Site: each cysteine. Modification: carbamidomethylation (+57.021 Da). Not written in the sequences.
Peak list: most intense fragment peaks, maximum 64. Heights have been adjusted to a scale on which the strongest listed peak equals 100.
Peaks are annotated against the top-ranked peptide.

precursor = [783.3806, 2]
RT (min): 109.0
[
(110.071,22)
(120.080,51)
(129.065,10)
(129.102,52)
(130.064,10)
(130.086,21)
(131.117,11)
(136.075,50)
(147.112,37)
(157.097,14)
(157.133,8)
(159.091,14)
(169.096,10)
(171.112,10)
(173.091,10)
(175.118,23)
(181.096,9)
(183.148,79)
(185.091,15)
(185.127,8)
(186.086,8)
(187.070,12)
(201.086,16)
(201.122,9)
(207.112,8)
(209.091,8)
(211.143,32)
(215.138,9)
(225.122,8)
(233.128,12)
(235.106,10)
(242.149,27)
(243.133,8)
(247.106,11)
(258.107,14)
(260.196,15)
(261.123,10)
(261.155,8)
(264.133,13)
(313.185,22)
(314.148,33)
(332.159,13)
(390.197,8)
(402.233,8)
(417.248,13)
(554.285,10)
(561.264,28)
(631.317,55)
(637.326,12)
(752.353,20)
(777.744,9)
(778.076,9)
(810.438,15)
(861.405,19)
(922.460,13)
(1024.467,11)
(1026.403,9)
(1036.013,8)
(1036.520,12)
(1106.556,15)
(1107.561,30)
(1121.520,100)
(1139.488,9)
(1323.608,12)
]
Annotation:
y10: 1121.520
y6: 631.317
y1-H2O: 129.102
imm. F: 120.080
imm. Y: 136.075
y1: 147.112
b3-H2O: 314.148
y10++: 561.264
y1-NH3: 130.086
y8: 861.405
imm. W: 159.091
b3: 332.159
y9: 1024.467
b2: 235.106
y3: 261.155
a2: 207.112
Call: FSPIPYTEPSWGGK
How sure: good
Chemical formula: C75H104N16O21
Precursor error: -6.1 ppm
Explained intensity: 43%
From protein: Solute carrier family 4 member 1 adaptor protein (slc4a1ap, A0A671XXQ1)
Protein positions: 142-155
Species: Sparus aurata
Order not shown by the fragments: F1-S2, T7-E8, P9-W11

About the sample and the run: Sample: Sparus aurata. Sample details: material: skin mucus; treatment: hypoxia. Peptides were generated by digestion with trypsin. The instrument in this experiment was Q Exactive.